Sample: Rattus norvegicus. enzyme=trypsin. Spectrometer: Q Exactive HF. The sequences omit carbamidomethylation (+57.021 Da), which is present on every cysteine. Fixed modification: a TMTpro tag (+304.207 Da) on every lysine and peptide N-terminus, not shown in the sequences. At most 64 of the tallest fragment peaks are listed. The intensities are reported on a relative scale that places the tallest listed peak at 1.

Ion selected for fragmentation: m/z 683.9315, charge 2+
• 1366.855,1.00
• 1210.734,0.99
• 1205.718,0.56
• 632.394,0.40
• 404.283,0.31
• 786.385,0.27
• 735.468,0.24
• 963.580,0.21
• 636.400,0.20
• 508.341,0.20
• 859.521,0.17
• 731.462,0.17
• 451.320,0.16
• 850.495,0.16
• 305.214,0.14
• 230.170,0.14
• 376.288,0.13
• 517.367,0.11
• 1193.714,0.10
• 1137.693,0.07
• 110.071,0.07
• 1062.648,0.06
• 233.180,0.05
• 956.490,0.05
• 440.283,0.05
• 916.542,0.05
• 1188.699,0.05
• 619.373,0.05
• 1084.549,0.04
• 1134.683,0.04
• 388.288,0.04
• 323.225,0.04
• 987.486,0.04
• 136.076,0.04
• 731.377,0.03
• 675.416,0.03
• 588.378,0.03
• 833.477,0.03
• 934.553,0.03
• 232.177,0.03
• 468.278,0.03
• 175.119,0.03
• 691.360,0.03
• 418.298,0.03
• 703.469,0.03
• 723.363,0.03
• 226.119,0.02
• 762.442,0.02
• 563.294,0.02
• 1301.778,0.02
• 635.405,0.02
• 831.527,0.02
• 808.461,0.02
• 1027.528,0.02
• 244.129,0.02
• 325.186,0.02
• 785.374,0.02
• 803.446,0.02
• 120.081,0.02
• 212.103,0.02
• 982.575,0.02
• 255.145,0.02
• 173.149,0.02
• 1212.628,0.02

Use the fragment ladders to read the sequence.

Precursor m/z 683.9315 at 2+ works out to 1365.848 Da neutral mass.

y series, read from the C-terminus, starting from water plus a proton (19.018):
y1 451.320: +432.302 = K(+304.21)
y2 508.341: +57.021 = G
y3 636.400: +128.059 = Q
y4 735.468: +99.068 = V
y5 850.495: +115.027 = D
y6 963.580: +113.085 = L/I
Between the last y ion and the whole peptide (MH+): 403.28 = V with the terminal +304.21

The b ions, taken from the N-terminus, build up from a proton (1.007):
b1 404.283: +403.276 = V with the terminal +304.21
b2 517.367: +113.084 = L/I
b3 632.394: +115.027 = D
b4 731.462: +99.068 = V
b5 859.521: +128.059 = Q
b6 916.542: +57.021 = G
Delta mass, final b ion to full peptide (MH+ minus water): 432.30 = K(+304.21)

Peptide: VIDVQGK | calculated mass: 1365.848 Da. Telling L from I takes more than these masses.

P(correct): 99%
Peak annotations: 1366.86 (p) | 632.39 (b(3)) | 404.28 (b(1)) | 735.47 (y(4)) | 963.58 (y(6)) | 636.40 (y(3)) | 508.34 (y(2)) | 859.52 (b(5)) | 731.46 (b(4)) | 451.32 (y(1)) | 850.50 (y(5)) | 305.21 (whole tag) | 376.29 (a(1)) | 517.37 (b(2)) | 916.54 (b(6)) | 619.37 (y(3)-17) | 675.42 (p-17^2+) | 703.47 (a(4)) | 831.53 (a(5))